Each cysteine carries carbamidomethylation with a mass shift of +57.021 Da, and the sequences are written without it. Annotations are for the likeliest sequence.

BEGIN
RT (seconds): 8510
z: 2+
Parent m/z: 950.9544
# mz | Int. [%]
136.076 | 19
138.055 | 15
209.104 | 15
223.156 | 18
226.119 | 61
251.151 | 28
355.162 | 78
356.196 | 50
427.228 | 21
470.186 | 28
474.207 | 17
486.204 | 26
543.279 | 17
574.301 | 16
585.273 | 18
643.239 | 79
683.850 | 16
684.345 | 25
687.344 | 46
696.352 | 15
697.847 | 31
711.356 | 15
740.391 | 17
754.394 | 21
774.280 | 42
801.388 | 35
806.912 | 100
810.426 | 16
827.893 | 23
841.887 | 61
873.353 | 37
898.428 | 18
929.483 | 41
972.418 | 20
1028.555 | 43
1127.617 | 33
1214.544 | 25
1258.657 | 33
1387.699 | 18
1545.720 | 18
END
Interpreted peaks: y3 +HIS at 356.196 | y4 +A at 427.228 | y6 +PY at 687.344 | y7 +N at 801.388 | y8 +K at 929.483 | y9 +V at 1028.555 | y10 +V at 1127.617 | y11 +M at 1258.657 | y12 +E at 1387.699 | y14++ +PQ at 806.912 | b5 at 643.239 | b6 +M at 774.280 | b7 +V at 873.353 | b8 +V at 972.418 | b10 +KN at 1214.544 | b13 +PYA at 1545.720 | b14++ +H at 841.887 | b15++ +I at 898.428 | AH internal at 209.104 | HI-CO internal at 223.156 | PQ internal at 226.119 | HI internal at 251.151 | PQE internal at 355.162 | DPQE internal at 470.186 | PQEM internal at 486.204 | PQEMV internal at 585.273 | Imm-Y at 136.076
Proposed peptides:
  [+42.0106]-MDPQEMVVKNPYAHIS: 0.99
Formula: C83H129N21O26S2 | Mass error: +4.4 ppm | Intensity explained: 80% | Protein: Cysteine-rich tail protein 1 (CYSRT1, A8MQ03) | Position in protein: 1-16 | Precursor neutral mass: 1899.894 Da | Residues the ladder does not order: M1-D2, P3-Q4, P11-Y12

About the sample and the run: The specimen is from Homo sapiens. Sample conditions: material: glioblastoma cell line cells. Which fragmentation method? HCD.